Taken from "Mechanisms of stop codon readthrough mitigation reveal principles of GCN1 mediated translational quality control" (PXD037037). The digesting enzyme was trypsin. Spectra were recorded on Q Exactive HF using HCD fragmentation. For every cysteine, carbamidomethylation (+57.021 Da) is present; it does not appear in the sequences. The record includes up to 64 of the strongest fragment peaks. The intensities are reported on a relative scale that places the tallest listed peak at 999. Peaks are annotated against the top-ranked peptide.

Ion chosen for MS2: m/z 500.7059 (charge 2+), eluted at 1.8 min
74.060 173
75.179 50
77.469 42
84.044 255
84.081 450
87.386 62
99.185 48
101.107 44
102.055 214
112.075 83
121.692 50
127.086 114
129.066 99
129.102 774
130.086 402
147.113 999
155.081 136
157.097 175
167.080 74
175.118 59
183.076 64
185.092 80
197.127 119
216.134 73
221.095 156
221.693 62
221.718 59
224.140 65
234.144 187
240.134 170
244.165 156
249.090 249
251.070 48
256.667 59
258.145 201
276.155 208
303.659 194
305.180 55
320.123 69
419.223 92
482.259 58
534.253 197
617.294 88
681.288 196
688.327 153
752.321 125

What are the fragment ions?
147.113 (y1 +K); 234.144 (y2 +S); 305.180 (y3 +A); 419.223 (y4 +N); 534.253 (y5 +D); 681.288 (y6 +M(ox)); 752.321 (y7 +A); 249.090 (b2 +M(ox)T); 320.123 (b3 +A); 129.102 (y1-H2O); 130.086 (y1-NH3); 216.134 (y2-H2O); 688.327 (y7-CH4SO); 185.092 (b2-CH4SO); 221.095 (a2); 74.060 (immonium T); 84.081 (immonium K-NH3); 101.107 (immonium K)

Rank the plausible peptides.
M(ox)TAM(ox)DNASK
Confidence: 99%
Other possibilities: none